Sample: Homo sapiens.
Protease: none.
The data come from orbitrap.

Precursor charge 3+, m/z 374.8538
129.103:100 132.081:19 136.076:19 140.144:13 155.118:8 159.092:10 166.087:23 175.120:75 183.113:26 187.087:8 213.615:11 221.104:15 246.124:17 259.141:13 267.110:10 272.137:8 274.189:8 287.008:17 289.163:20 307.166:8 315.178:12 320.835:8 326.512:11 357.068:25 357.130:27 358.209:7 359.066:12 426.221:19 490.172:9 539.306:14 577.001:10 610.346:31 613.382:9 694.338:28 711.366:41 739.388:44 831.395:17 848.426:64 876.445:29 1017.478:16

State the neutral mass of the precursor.
That works out to 1121.540 Da: (m/z − 1.00728) × 3.

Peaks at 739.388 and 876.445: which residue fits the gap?
The residue matching the gap of 137.057 is histidine (H), residue mass 137.059.

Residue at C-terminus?
Residue: arginine (R).

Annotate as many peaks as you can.
175.120: y1, 289.163: y2, 426.221: y3, 213.615: y3++, 539.306: y4, 610.346: y5, 739.388: y6, 876.445: y7, 272.137: y2-NH3, 183.113: b2-CH4SO

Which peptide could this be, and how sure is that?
{"VM[Oxidation]HEALHNR": 0.99}